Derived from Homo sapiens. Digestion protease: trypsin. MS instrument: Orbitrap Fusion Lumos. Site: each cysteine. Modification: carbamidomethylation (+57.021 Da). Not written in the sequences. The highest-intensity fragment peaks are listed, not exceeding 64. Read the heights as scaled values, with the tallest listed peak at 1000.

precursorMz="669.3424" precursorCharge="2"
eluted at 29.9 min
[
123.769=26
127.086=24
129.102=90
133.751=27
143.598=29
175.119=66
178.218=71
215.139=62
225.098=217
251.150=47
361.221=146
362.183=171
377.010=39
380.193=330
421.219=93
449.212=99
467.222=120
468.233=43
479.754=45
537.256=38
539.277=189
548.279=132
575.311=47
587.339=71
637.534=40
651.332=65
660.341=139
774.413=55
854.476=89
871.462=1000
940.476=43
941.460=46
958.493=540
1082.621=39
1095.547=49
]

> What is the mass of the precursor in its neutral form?
That works out to 1336.670 Da: (m/z − 1.00728) × 2.

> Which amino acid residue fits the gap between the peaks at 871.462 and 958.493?
Observed 87.031, residue mass 87.032, matched to serine (S).

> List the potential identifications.
ELHSPAQVDVSR (99%)

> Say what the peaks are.
175.119 [y1]; 215.139 [a2]; 225.098 [int(HS)]; 251.150 [int(LH)]; 361.221 [y3]; 362.183 [b3-H2O]; 380.193 [b3]; 449.212 [b4-H2O]; 467.222 [b4]; 479.754 [y9²⁺]; 539.277 [y10-H2O²⁺]; 548.279 [y10²⁺]; 575.311 [y5]; 660.341 [p-H2O²⁺]; 774.413 [y7]; 871.462 [y8]; 940.476 [y9-H2O]; 941.460 [y9-NH3]; 958.493 [y9]; 1095.547 [y10]

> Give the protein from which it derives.
Protein O-mannosyl-transferase 1 (POMT1, Q9Y6A1), residues 527 to 538.

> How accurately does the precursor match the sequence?
Referenced to the computed m/z of 669.3440, the error is -2.5 ppm.

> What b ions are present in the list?
b3 and b4.